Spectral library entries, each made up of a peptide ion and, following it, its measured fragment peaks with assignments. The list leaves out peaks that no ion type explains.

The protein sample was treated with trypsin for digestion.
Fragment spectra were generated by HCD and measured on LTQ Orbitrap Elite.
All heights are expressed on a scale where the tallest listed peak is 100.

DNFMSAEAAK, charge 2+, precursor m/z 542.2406
120.081 → 41 = imm F
129.101 → 21 = y1-H2O
130.086 → 9 = y1-NH3
147.113 → 24 = y1
202.082 → 11 = a2
212.066 → 14 = b2-H2O
213.051 → 9 = b2-NH3
230.077 → 68 = b2
289.187 → 11 = y3
360.118 → 8 = b3-NH3
377.147 → 14 = b3
418.230 → 6 = y4
489.268 → 16 = y5
576.298 → 100 = y6
707.340 → 73 = y7
854.406 → 46 = y8
Reliability: very strong

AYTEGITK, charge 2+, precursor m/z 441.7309
129.102 → 25 = y1-H2O
130.085 → 5 = y1-NH3
136.075 → 92 = imm Y
147.112 → 11 = y1
207.112 → 96 = a2
230.149 → 7 = y2-H2O
231.096 → 9 = internal TE
235.106 → 12 = b2
248.160 → 31 = y2
288.119 → 17 = internal TEG
397.209 → 8 = y7-H2O(2+)
401.204 → 6 = internal TEGI
418.267 → 22 = y4
432.727 → 8 = precursor-H2O(2+)
547.309 → 17 = y5
617.285 → 4 = b6-H2O
630.339 → 6 = y6-H2O
648.355 → 100 = y6
793.411 → 8 = y7-H2O
811.416 → 11 = y7
Reliability: very strong

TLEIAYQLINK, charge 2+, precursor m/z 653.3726
129.101 → 7 = y1-H2O
136.075 → 8 = imm Y
187.144 → 100 = a2
197.127 → 7 = b2-H2O
215.139 → 56 = b2
261.155 → 20 = y2
344.181 → 39 = b3
363.164 → 7 = internal AYQ
374.239 → 10 = y3
476.250 → 9 = internal IAYQ
487.325 → 13 = y4
615.383 → 13 = y5
644.371 → 8 = precursor-H2O(2+)
644.865 → 7 = precursor-NH3(2+)
778.445 → 29 = y6
849.481 → 54 = y7
962.563 → 33 = y8
1091.608 → 50 = y9
Reliability: very strong

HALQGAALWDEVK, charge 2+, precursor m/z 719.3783
129.101 → 25 = y1-H2O
130.086 → 11 = y1-NH3
147.112 → 24 = y1
159.091 → 21 = imm W
181.107 → 26 = a2
209.103 → 100 = b2
246.181 → 21 = y2
304.175 → 25 = b3-H2O
322.186 → 16 = b3
357.208 → 7 = y3-H2O
375.225 → 13 = y3
450.245 → 13 = b4
490.248 → 17 = y4
578.308 → 9 = b6
649.342 → 20 = b7
676.331 → 22 = y5
710.365 → 29 = precursor-H2O(2+)
762.420 → 34 = b8
789.413 → 12 = y6
860.453 → 13 = y7
931.477 → 13 = y8
988.514 → 40 = y9
1063.532 → 19 = b10
1099.543 → 23 = y10-NH3
1116.556 → 29 = y10
1192.574 → 31 = b11
1229.646 → 84 = y11
1300.692 → 37 = y12
Reliability: very strong

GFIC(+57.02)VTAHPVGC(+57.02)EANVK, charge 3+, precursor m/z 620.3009
120.081 → 21 = imm F
129.102 → 6 = y1-H2O
130.086 → 4 = y1-NH3
133.043 → 3 = imm C(cam)
147.113 → 10 = y1
177.102 → 66 = a2
201.122 → 2 = internal VT
205.097 → 22 = b2
209.104 → 5 = internal AH
232.111 → 9 = internal C(+57.02)V-CO
235.117 → 2 = internal HP
246.126 → 3 = internal IC(+57.02)-CO
246.181 → 6 = y2
260.106 → 6 = internal C(+57.02)V
274.122 → 12 = internal IC(+57.02)
310.151 → 10 = internal TAH
318.180 → 9 = b3
343.144 → 3 = internal C(+57.02)VT-H2O
360.223 → 3 = y3
361.154 → 6 = internal C(+57.02)VT
373.187 → 3 = internal IC(+57.02)V
409.219 → 9 = internal VTAH
414.179 → 5 = internal PVGC(+57.02)
431.259 → 6 = y4
432.193 → 4 = internal C(+57.02)VTA
478.213 → 2 = b4
487.240 → 10 = y9(2+)
514.576 → 4 = y14(3+)
546.765 → 3 = y10-H2O(2+)
555.772 → 13 = y10(2+)
560.302 → 2 = y5
591.294 → 4 = y11(2+)
641.813 → 27 = y12(2+)
682.336 → 9 = y13-H2O(2+)
691.346 → 44 = y13(2+)
762.852 → 8 = y14-NH3(2+)
771.362 → 100 = y14(2+)
777.354 → 15 = y7
827.904 → 33 = y15(2+)
876.422 → 7 = y8
955.465 → 2 = y9-H2O
973.475 → 100 = y9
1092.530 → 3 = y10-H2O
1093.527 → 3 = y10-H2O M+1
1110.532 → 14 = y10
1181.564 → 4 = y11
Reliability: very strong